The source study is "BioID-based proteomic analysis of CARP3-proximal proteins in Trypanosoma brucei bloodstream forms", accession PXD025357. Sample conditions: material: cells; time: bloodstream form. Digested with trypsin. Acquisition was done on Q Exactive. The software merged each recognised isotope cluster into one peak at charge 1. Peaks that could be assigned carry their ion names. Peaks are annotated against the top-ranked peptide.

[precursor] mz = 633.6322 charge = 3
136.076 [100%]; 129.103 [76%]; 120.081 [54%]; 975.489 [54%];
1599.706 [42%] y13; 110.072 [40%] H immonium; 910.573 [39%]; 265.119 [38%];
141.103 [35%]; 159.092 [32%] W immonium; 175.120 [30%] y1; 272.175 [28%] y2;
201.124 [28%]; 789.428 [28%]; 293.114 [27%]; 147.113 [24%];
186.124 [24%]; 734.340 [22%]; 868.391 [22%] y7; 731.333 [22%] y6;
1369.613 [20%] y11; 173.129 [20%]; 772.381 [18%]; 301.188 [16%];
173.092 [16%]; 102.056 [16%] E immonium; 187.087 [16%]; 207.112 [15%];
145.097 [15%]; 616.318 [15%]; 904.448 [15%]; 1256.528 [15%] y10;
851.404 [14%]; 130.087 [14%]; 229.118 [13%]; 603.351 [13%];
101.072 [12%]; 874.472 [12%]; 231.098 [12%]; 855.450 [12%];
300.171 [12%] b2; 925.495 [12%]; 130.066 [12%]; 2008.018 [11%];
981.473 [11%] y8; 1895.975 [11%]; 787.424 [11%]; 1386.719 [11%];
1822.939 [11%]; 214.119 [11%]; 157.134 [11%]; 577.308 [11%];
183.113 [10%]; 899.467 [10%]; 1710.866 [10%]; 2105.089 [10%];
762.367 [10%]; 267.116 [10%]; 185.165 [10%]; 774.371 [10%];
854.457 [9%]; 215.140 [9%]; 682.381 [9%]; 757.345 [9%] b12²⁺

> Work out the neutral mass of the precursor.
1897.875 Da; that is (m/z − 1.00728) times 3.

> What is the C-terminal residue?
Arginine, symbol R.

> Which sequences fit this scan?
LWTELC(cam)DLHDETNPR (90%)

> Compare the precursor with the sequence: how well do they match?
We calculate m/z 633.6282, so the error is +6.3 ppm.

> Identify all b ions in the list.
b2 and b12.